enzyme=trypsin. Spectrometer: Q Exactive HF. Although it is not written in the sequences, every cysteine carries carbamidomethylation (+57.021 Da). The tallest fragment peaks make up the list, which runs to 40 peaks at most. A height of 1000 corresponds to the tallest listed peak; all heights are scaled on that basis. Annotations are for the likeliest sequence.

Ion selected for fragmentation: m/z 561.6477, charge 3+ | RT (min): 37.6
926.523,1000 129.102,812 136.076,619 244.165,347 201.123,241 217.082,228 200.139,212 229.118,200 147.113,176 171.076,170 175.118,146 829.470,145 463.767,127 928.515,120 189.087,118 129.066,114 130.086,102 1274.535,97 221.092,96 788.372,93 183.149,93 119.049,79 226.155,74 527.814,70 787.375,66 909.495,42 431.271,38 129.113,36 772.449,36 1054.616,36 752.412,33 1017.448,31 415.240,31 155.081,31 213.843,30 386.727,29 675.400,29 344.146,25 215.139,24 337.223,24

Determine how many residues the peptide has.
16 residues.

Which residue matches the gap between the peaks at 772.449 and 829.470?
Between the peaks lies a gap of 57.021, matching glycine (G), for which the residue mass is 57.021.

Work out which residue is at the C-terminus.
Arginine, written R.

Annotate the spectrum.
926.52,y9
217.08,b2
175.12,y1
829.47,y8
463.77,y9^2
189.09,a2
527.81,y10^2
909.50,y9-17
431.27,y4
129.11,R immonium
772.45,y7
1054.62,y10
415.24,y8^2
386.73,y7^2
675.40,y6
344.15,DID internal

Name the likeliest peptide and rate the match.
TDIDIAKPGPIMAGKR
Reliability: 99%